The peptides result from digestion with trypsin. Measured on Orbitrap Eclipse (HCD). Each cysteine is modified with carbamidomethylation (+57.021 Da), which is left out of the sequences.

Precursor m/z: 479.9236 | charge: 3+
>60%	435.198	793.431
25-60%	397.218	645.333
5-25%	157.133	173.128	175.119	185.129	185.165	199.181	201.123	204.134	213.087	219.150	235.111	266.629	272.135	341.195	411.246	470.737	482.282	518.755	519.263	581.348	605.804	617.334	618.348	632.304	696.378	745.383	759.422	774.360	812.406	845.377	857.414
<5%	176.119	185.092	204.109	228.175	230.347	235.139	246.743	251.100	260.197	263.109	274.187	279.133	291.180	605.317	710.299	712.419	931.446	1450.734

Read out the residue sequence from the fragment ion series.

At charge 3+, a precursor m/z of 479.9236 gives a neutral mass of 1436.749 Da.

y series, read from the C-terminus, starting from water plus a proton (19.018):
y1 175.119: +156.101 = R
y2 274.187: +99.068 = V
y3 411.246: +137.059 = H
y4 482.282: +71.036 = A
y5 581.348: +99.066 = V
y6 696.378: +115.030 = D
y7 793.431: +97.053 = P
From the end of the y ladder to the whole peptide (MH+): 644.33 = a gap, left open

b series from the N-terminal end, starting value H+ (1.007):
b2 272.135: +271.128 = maybe D + R; order not shown
b3 435.198: +163.063 = Y
b5 645.333: +210.135 = maybe L/I + P; order not shown
b7 857.414: +212.081 = maybe D + P; order not shown

Reading, N- to C-terminus: <gap 271.128>Y<gap 210.135>PDVAHVR (unresolved stretches are given as masses).

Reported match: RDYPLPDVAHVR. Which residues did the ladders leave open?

271.128 = RD (calculated 271.128)
210.135 = PL (calculated 210.137)
Its calculated mass is 1436.752 Da, and the precursor gives 1436.749.

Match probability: 99%
Marked peaks: {"y1": 175.119, "int(PD-CO)": 185.092, "int(PD)": 213.087, "b4 2+": 266.629, "b2": 272.135, "y2": 274.187, "y5 2+": 291.180, "y7 2+": 397.218, "y3": 411.246, "b3": 435.198, "y4": 482.282, "y5": 581.348, "b5": 645.333, "y6": 696.378, "y7": 793.431, "b7": 857.414}